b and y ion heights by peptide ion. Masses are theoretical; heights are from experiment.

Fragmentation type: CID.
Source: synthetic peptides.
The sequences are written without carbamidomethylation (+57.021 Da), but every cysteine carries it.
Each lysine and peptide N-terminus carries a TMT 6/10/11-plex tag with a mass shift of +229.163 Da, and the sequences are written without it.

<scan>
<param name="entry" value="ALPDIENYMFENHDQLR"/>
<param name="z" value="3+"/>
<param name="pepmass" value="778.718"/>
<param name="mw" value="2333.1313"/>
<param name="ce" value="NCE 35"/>
<moz>288.203 301.207 334.677 391.699 414.291 416.262 456.220 529.754 531.289 595.275 626.371 668.347 676.806 733.828 739.455 782.390 798.349 854.891 868.498 902.432 911.433 912.404 959.946 960.931 982.541 1017.473 1023.975 1058.501 1080.517 1145.604 1189.542 1276.645 1352.605 1423.713 1466.648 1552.755 1595.691 1666.798</moz>
<abundance>5 8 4 13 33 46 4 31 36 30 100 46 18 33 68 8 1 50 49 10 57 21 68 32 73 4 20 98 36 27 42 19 12 5 4 6 2 2</abundance>
<ann>"y2" "b1" "y5^2" "y6^2" "b2" "y3" "y7^2" "y8^2" "y4" "y9^2" "b4" "y5" "y10^2" "y11^2" "b5" "y6" "y12^2" "y13^2" "b6" "b13^2" "y7" "y14^2" "b14^2" "y15^2" "b7" "y16^2" "b15^2" "y8" "b16^2" "b8" "y9" "b9" "y10" "b10" "y11" "b11" "y12" "b12"</ann>
</scan>

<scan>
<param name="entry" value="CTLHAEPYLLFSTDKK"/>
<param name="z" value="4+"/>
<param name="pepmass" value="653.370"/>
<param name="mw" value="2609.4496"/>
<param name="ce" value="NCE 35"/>
<moz>367.270 371.199 376.276 390.201 406.718 424.784 470.630 471.239 475.308 491.249 518.824 519.766 524.985 557.336 592.358 600.350 601.297 604.333 624.029 657.839 669.715 705.442 707.410 714.381 733.534 741.392 745.734 786.974 787.916 812.429 831.432 835.500 881.955 900.021 935.540 939.469 941.471 1004.069 1036.640</moz>
<abundance>21 28 9 1 16 2 1 50 6 4 23 12 1 11 47 3 15 22 2 6 2 27 3 13 6 7 2 13 8 5 2 100 1 15 13 3 17 1 2</abundance>
<ann>"y2^2" "b4^2" "y1" "b1" "b5^2" "y3^2" "y8^3" "b6^2" "y4^2" "b2" "y5^2" "b7^2" "y9^3" "y10^3" "y6^2" "y11^3" "b8^2" "b3" "y12^3" "b9^2" "y13^3" "y8^2" "y14^3" "b10^2" "y2" "b4" "b15^3" "y9^2" "b11^2" "b5" "b12^2" "y10^2" "b13^2" "y11^2" "y12^2" "b14^2" "b6" "y13^2" "y5"</ann>
</scan>

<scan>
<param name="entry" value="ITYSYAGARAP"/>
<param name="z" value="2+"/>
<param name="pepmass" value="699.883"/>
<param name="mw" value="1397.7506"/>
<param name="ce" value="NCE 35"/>
<moz>343.209 444.302 471.267 528.759 542.305 607.365 642.351 705.368 792.400 857.461 928.498 955.463 985.519 1056.511</moz>
<abundance>14 7 3 1 5 100 31 2 12 11 12 13 7 45</abundance>
<ann>"y3" "b2" "y5" "y10^2" "y6" "b3" "b10^2" "y7" "y8" "b5" "b6" "y9" "b7" "y10"</ann>
</scan>

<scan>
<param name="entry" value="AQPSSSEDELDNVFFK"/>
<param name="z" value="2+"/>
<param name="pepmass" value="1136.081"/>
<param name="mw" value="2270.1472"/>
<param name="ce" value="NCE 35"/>
<moz>376.276 429.266 523.344 613.351 670.413 700.383 769.481 786.393 787.415 883.524 916.457 921.952 985.981 998.551 1031.484 1111.635 1160.527 1240.677 1273.611 1355.704 1388.638 1484.747 1502.681 1571.779 1601.749 1658.811 1745.843 1748.818 1842.896 1895.886</moz>
<abundance>21 37 26 6 45 8 13 1 5 100 15 3 1 19 67 19 15 51 13 16 90 6 17 12 26 8 5 16 50 11</abundance>
<ann>"y1" "b2" "y2" "b4" "y3" "b5" "y4" "y11^2" "b6" "y5" "b7" "y14^2" "y15^2" "y6" "b8" "y7" "b9" "y8" "b10" "y9" "b11" "y10" "b12" "y11" "b13" "y12" "y13" "b14" "y14" "b15"</ann>
</scan>

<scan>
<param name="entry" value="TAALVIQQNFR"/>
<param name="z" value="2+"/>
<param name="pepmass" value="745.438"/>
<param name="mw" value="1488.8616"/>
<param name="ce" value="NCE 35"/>
<moz>322.187 331.218 402.255 403.219 436.230 473.292 564.289 580.333 586.376 685.445 692.347 798.529 805.432 904.500 926.587 1017.584 1054.646 1088.621 1159.658 1168.689 1315.757</moz>
<abundance>4 26 42 9 5 70 13 1 85 100 33 49 63 58 24 45 11 39 49 10 9</abundance>
<ann>"y2" "b1" "b2" "y6^2" "y3" "b3" "y4" "y10^2" "b4" "b5" "y5" "b6" "y6" "y7" "b7" "y8" "b8" "y9" "y10" "b9" "b10"</ann>
</scan>

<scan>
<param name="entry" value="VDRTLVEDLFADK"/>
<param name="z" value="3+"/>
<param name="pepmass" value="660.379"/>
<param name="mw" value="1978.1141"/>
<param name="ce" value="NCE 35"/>
<moz>351.211 376.276 407.753 444.266 457.287 491.303 521.808 562.340 579.322 635.864 639.861 709.408 744.917 768.435 802.430 814.498 822.492 825.949 913.567 937.519 1042.609 1066.562 1157.636 1165.630 1270.720</moz>
<abundance>1 24 2 5 3 11 13 19 100 25 1 37 13 8 33 1 27 1 6 5 1 1 2 1 2</abundance>
<ann>"b4^2" "y1" "b5^2" "b2" "b6^2" "y2" "b7^2" "y3" "b8^2" "b9^2" "y9^2" "y4" "b11^2" "y11^2" "b12^2" "b5" "y5" "y12^2" "b6" "y6" "b7" "y7" "b8" "y8" "b9"</ann>
</scan>

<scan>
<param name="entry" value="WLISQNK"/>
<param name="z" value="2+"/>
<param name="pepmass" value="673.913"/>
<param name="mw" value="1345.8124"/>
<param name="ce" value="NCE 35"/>
<moz>376.276 416.250 490.319 529.334 618.377 642.418 705.409 729.450 818.493 857.508 931.577 971.551</moz>
<abundance>15 58 20 77 18 62 100 16 77 10 70 10</abundance>
<ann>"y1" "b1" "y2" "b2" "y3" "b3" "y4" "b4" "y5" "b5" "y6" "b6"</ann>
</scan>

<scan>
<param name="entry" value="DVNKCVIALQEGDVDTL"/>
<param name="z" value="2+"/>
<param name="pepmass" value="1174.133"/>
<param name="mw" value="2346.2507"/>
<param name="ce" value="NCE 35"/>
<moz>345.197 444.266 558.308 679.897 736.439 748.336 800.468 864.990 876.395 893.500 915.566 951.014 989.479 1000.548 1002.038 1058.061 1060.516 1075.597 1108.585 1174.665 1287.750 1358.787 1471.871 1599.929 1728.972</moz>
<abundance>3 2 1 21 15 2 28 36 4 9 6 65 3 35 3 100 5 6 19 3 32 21 22 8 2</abundance>
<ann>"b1" "b2" "b3" "b8^2" "b9^2" "y7" "b10^2" "b11^2" "y8" "b12^2" "b4" "b13^2" "y9" "b14^2" "y16^2" "b15^2" "y10" "b5" "b16^2" "b6" "b7" "b8" "b9" "b10" "b11"</ann>
</scan>

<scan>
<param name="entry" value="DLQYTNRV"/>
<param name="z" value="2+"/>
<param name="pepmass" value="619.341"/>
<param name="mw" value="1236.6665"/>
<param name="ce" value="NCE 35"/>
<moz>274.187 345.197 388.230 458.281 489.278 560.801 586.340 652.341 749.403 780.400 850.451 893.484 964.494</moz>
<abundance>3 50 3 17 7 100 53 15 40 16 25 57 16</abundance>
<ann>"y2" "b1" "y3" "b2" "y4" "b7^2" "b3" "y5" "b4" "y6" "b5" "y7" "b6"</ann>
</scan>

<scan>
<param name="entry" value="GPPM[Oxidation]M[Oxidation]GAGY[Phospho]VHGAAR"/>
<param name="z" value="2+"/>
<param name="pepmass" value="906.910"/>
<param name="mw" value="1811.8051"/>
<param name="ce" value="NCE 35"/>
<moz>287.192 317.193 374.215 384.244 427.189 455.700 481.297 491.219 511.274 593.247 610.342 628.333 666.765 715.291 720.306 748.817 763.818 775.368 784.335 819.854 832.389 853.372 910.393 960.448 981.430 1038.452 1185.487 1203.478 1302.546 1332.522 1429.575 1439.605 1496.626 1526.628 1567.664 1638.701</moz>
<abundance>27 4 27 5 5 1 1 2 41 4 19 21 1 22 7 5 100 23 13 20 11 83 7 2 13 28 16 10 17 4 9 14 7 26 6 13</abundance>
<ann>"b1" "y3" "y4" "b2" "y7^2" "y8^2" "b3" "y9^2" "y5" "y11^2" "y6" "b4" "y12^2" "y13^2" "b11^2" "b12^2" "y14^2" "b5" "b13^2" "b14^2" "b6" "y7" "y8" "b8" "y9" "y10" "y11" "b9" "b10" "y12" "y13" "b11" "b12" "y14" "b13" "b14"</ann>
</scan>

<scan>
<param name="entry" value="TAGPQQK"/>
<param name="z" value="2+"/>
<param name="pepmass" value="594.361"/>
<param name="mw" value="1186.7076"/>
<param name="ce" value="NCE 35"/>
<moz>331.218 365.226 376.276 393.737 402.255 429.256 459.276 504.334 556.329 632.393 684.388 729.446 786.467 812.446 857.504</moz>
<abundance>50 4 41 2 53 2 45 24 2 7 15 60 100 28 85</abundance>
<ann>"b1" "y4^2" "y1" "y5^2" "b2" "y6^2" "b3" "y2" "b4" "y3" "b5" "y4" "y5" "b6" "y6"</ann>
</scan>